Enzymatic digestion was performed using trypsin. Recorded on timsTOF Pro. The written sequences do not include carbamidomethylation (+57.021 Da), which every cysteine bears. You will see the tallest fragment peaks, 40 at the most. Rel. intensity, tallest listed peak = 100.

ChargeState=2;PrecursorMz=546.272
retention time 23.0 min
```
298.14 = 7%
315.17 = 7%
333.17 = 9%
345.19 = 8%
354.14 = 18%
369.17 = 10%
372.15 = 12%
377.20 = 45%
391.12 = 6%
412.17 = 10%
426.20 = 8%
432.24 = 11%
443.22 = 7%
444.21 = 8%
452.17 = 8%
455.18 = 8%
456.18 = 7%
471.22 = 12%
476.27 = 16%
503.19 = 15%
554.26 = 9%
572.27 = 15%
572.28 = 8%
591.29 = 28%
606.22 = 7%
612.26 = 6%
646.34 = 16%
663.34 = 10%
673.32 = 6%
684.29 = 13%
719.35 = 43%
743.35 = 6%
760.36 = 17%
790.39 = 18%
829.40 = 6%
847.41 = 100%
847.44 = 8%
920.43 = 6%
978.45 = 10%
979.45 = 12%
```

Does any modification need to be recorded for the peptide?
No, none.

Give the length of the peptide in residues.
Residues: 11.

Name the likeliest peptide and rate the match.
LMGAGADVTEK
How sure: confident, 99%

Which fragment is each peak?
  377.20 y3
  476.27 y4
  591.29 y5
  719.35 y7
  790.39 y8
  847.41 y9
  978.45 y10
  829.40 y9-H2O

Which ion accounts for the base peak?
Ion: y9. m/z: 847.41. Corresponds to the last 9 residues (GAGADVTEK), charge 1+.

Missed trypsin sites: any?
No, none.

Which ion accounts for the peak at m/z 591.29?
The ion observed at m/z 591.29 is y5. It represents the last 5 residues (DVTEK), charge 1+.